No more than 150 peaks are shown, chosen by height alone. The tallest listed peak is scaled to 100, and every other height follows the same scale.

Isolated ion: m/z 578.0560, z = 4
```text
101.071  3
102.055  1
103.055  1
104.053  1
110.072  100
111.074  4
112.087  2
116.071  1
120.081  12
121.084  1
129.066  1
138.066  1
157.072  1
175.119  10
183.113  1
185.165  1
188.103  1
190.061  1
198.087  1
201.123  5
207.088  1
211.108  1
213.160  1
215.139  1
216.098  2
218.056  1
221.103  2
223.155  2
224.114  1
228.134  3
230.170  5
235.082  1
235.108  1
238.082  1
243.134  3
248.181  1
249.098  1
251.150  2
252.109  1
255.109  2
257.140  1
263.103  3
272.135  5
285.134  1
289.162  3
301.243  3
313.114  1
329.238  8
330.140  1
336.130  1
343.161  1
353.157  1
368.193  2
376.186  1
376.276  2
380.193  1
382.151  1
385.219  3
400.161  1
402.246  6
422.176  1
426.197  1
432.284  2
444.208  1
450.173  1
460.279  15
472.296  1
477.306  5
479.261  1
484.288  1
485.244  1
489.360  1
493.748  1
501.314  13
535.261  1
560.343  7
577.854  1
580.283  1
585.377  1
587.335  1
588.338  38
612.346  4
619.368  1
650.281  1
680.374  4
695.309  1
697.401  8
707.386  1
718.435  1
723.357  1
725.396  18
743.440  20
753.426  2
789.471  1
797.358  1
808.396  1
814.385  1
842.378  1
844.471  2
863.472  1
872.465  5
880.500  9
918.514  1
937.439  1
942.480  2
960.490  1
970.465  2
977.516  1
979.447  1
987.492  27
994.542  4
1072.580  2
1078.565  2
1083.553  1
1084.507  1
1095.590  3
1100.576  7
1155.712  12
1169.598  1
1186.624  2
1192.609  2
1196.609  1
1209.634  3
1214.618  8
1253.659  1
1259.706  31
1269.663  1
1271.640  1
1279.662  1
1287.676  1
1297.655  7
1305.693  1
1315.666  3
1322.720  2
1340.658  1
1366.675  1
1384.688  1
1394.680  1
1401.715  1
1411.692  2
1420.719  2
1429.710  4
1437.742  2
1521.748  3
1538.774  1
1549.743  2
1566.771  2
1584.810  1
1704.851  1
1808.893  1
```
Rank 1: (+229.16)-VMQHFDLNTNHLEVLNR (confidence 99%)
PTMs: a TMT 6/10/11-plex tag on the N-terminus; Molecular formula: C98[13C]4H162N29[15N]O29S; Error: -0.0 ppm; Observed mass: 2308.195 Da; Residues the ladder does not order: L12-E13
Labelled peaks: y1 (175.119) | y2 (289.162) | y3 (402.246) | y4 (501.314) | y6 (743.440) | y7 (880.500) | y8 (994.542) | y9 (1095.590) | y10 (1209.634) | y11 (1322.720) | y12 (1437.742) | y13 (1584.810) | b1 (329.238) | b2 (460.279) | b3 (588.338) | b4 (725.396) | b5 (872.465) | b6 (987.492) | b7 (1100.576) | b8 (1214.618) | b9 (1315.666) | b10 (1429.710) | b11 (1566.771) | b13 (1808.893) | y2-NH3 (272.135) | y3-NH3 (385.219) | y4-NH3 (484.288) | y5-H2O (612.346) | y7-NH3 (863.472) | y8-NH3 (977.516) | y9-NH3 (1078.565) | y10-NH3 (1192.609) | y11-NH3 (1305.693) | y12-NH3 (1420.719) | y14-NH3 (1704.851) | b4-H2O (707.386) | b6-NH3 (970.465) | b6-H2O++ (485.244) | b7-NH3 (1083.553) | b8-H2O (1196.609) | b9-H2O (1297.655) | b10-H2O (1411.692) | b11-NH3 (1549.743) | a1 (301.243) | a2 (432.284) | a3 (560.343) | a4 (697.401) | a5 (844.471) | a7 (1072.580) | a8 (1186.624) | a9 (1287.676) | a10 (1401.715) | a11 (1538.774) | internal-VL-CO (185.165) | internal-NT-CO (188.103) | internal-NT-H2O (198.087) | internal-VL (213.160) | internal-LE-CO (215.139) | internal-NT (216.098) | internal-HL-CO (223.155) | internal-NH-CO (224.114) | internal-LN (228.134) | internal-FD-CO (235.108) | internal-LE (243.134) | internal-HL (251.150) | internal-NH (252.109) | internal-HF-CO (257.140) | internal-FD (263.103) | internal-HF (285.134) | internal-NTN (330.140) | internal-DLN (343.161) | internal-TNH (353.157) | internal-FDL (376.186) | internal-HLE (380.193) | internal-HFD (400.161) | internal-DLNT (444.208) | internal-HLEV (479.261) | imm Q (101.071) | imm E (102.055) | imm M (104.053) | imm H (110.072) | imm R-NH3 (112.087) | imm F (120.081) | whole tag (230.170) | imm H M+1 (111.074) | imm F M+1 (121.084)

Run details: Sample species: Staphylococcus aureus. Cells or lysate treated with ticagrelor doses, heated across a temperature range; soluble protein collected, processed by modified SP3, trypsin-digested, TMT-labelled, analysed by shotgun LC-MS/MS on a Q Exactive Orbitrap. Proteins were cut into peptides with trypsin. Instrument: Q Exactive.